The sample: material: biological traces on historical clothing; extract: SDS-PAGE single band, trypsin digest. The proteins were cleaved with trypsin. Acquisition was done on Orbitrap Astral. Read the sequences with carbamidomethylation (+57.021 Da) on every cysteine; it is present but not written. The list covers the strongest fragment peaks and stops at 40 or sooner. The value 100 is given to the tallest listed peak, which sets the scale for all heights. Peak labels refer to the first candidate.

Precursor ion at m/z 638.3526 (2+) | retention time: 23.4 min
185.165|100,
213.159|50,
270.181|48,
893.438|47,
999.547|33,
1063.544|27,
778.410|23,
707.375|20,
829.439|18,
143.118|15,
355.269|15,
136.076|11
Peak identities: a2 = 185.17; b2 = 213.16; b3 = 270.18; y7 = 707.38; y8 = 778.41; y9-CH4SO = 829.44; y9 = 893.44; y11-CH4SO = 999.55; y11 = 1063.54
Proposed peptide: IVGIDAGSGVM(+15.99)LK (likely); or IVGIDAGSGVM(+15.99)IK (unlikely)
These differ only by I and L, which have the same mass.